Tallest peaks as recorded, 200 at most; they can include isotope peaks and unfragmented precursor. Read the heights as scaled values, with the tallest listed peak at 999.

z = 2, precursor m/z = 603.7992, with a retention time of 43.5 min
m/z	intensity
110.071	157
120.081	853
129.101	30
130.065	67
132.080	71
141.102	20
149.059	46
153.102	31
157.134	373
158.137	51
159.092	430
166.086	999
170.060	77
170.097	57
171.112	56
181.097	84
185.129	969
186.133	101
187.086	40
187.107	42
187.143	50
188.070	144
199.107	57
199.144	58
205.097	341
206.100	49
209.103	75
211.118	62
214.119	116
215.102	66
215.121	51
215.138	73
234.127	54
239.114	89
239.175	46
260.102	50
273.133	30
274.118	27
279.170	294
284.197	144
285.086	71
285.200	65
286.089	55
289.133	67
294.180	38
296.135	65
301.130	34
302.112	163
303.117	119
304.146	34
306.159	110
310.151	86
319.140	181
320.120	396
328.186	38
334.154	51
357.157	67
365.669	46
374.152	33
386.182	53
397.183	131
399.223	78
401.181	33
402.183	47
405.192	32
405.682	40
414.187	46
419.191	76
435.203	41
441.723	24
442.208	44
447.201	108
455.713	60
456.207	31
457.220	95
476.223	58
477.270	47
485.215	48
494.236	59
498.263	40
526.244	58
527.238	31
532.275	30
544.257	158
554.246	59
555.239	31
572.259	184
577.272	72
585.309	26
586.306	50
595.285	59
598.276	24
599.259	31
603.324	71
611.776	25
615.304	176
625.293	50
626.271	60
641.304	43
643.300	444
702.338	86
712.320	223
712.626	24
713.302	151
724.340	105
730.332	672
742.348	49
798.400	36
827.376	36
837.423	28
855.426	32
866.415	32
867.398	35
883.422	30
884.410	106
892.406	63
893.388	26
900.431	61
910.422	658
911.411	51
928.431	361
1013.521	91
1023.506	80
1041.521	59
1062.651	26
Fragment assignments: 166.086 = y(1) | 120.081 = imm(F) | 730.332 = b(6) | 910.422 = b(8)-H2O | 643.300 = b(5) | 159.092 = imm(W) | 928.431 = b(8) | 279.170 = y(2) | 712.320 = b(6)-H2O | 572.259 = b(4) | 615.304 = a(5) | 110.071 = imm(H) | 397.183 = int THAS | 306.159 = a(2) | 457.220 = int FTHA | 1013.521 = a(9) | 239.114 = int TH | 310.151 = int THA | 702.338 = a(6) | 181.097 = int PT-H2O | 1023.506 = b(9)-H2O | 399.223 = int SPTL | 209.103 = int HA | 215.138 = int TL | 296.135 = int HAS | 211.118 = int TH-CO | 900.431 = a(8) | 455.713 = b(8)-H2O++ | 1041.521 = b(9) | 595.285 = p-NH3++ | 554.246 = b(4)-H2O | 199.107 = int PT | 171.112 = int PT-CO | 386.182 = int FTH | 334.154 = b(2) | 187.143 = int TL-CO | 625.293 = b(5)-H2O | 477.270 = y(4) | 365.669 = b(6)++ | 435.203 = b(3) | 827.376 = b(7) | 855.426 = y(8)-H2O | 405.192 = b(7)-H2O++
Interpretation: WFTHASPTLF
Assignment confidence: 0.99
Modifications: none
Elemental formula: C60H79N13O14
Theoretical neutral mass: 1205.5869 Da
Precursor error: -2.6 ppm
Intensity explained: 53%
Cleavages seen: 8 of 9
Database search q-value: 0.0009
Protein match: Ribonucleoside-diphosphate reductase large subunit (RRM1, P23921)
Position in protein: 197-206
Measured neutral mass: 1205.584 Da
Specificity: one end was not made by the enzyme
Order not shown by the fragments: W1-F2

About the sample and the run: The sample was taken from Homo sapiens. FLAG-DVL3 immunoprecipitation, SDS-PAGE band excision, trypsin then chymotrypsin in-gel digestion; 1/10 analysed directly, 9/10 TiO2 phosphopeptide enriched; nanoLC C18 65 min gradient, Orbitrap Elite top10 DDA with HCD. Conditions of this sample: strain: HEK293T; material: cells, anti-FLAG immunoprecipitate (DVL3 gel band); genotype: FLAG-DVL3 overexpression; treatment: Aurora A co-expression; extract: unenriched digest. The sample was digested using trypsin. How were the spectra acquired? On LTQ Orbitrap Elite, using HCD.